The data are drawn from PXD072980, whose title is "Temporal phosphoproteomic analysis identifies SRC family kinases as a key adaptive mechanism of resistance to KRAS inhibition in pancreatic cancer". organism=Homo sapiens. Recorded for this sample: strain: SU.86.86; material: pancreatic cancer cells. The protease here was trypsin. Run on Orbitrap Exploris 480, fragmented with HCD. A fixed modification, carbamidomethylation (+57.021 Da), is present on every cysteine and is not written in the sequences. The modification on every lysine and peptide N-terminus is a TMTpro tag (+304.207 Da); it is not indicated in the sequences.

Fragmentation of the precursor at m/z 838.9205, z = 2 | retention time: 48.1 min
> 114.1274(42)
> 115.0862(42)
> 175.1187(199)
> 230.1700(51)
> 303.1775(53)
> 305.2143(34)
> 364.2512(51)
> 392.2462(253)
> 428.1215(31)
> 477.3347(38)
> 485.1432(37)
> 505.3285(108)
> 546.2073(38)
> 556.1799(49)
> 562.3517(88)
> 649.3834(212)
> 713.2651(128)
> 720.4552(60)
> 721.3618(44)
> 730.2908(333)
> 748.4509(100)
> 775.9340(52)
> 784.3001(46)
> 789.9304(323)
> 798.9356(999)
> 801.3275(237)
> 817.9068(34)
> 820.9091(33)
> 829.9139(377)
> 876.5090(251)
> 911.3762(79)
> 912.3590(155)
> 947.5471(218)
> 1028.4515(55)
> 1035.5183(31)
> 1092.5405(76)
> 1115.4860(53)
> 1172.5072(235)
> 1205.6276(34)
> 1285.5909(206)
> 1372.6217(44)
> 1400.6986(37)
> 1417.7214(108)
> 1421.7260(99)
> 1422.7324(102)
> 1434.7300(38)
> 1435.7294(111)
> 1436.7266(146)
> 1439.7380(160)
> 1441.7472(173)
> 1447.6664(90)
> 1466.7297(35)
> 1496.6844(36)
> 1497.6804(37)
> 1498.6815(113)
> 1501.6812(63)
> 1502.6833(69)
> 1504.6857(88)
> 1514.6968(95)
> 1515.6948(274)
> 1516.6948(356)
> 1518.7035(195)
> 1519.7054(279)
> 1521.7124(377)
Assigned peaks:
175.1187  y1
303.1775  y3
546.2073  y4
730.2908  y6
801.3275  y7
1028.4515  y9
1115.4860  y10
1172.5072  y11
1285.5909  y12
392.2462  b1
505.3285  b2
562.3517  b3
649.3834  b4
748.4509  b5
876.5090  b6
947.5471  b7
713.2651  y6-NH3
784.3001  y7-NH3
911.3762  y8-H2O
912.3590  y8-NH3
364.2512  a1
477.3347  a2
720.4552  a5
789.9304  prec-H3PO4^2
829.9139  prec-H2O^2
428.1215  int PSY[+79.9663]
485.1432  int PSY[+79.9663]G
556.1799  int PSY[+79.9663]GA
305.2143  intact tag
Call: SLGSVQAPSY[+79.9663]GAR
Certainty: 99%
Close rivals: none
PTMs: phosphorylation on Y10; Precursor mass error: +0.5 ppm; Explained intensity: 47%; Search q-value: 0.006; Protein match: Keratin, type I cytoskeletal 18 (KRT18, P05783); Residues: 15-27; Stretches of unproven order: P8-S9, G11-A12